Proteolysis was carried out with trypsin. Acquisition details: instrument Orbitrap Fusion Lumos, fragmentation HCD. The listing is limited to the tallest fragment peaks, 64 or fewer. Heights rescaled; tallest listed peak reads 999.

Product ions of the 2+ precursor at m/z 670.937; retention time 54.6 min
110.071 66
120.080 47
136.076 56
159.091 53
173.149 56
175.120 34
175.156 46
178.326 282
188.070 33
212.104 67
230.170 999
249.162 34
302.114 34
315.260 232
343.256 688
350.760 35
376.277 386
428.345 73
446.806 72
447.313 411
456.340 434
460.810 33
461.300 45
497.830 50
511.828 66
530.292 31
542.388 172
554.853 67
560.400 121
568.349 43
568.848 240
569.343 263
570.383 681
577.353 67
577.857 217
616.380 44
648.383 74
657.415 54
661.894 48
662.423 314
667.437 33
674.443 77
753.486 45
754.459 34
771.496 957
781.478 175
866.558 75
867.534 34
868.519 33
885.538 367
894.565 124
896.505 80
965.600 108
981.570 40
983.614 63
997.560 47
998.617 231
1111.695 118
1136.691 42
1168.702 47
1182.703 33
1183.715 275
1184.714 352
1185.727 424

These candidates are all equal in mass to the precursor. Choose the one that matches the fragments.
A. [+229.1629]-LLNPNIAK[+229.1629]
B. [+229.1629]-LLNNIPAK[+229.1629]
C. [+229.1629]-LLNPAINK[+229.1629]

Option A. For the b and y ions, the match counts are 14 for A, 10 for B and 10 for C.

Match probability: 99%
Ion assignments:
m/z 212.104: internal NP
m/z 230.170: tag ion
m/z 315.260: a1+
m/z 343.256: b1+
m/z 376.277: y1+
m/z 428.345: a2+
m/z 447.313: y2+
m/z 456.340: b2+
m/z 542.388: a3+
m/z 560.400: y3+
m/z 570.383: b3+
m/z 657.415: y4-NH3+
m/z 662.423: p-NH3++
m/z 667.437: b4+
m/z 674.443: y4+
m/z 753.486: a5+
m/z 771.496: y5+
m/z 781.478: b5+
m/z 868.519: y6-NH3+
m/z 885.538: y6+
m/z 894.565: b6+
m/z 965.600: b7+
m/z 998.617: y7+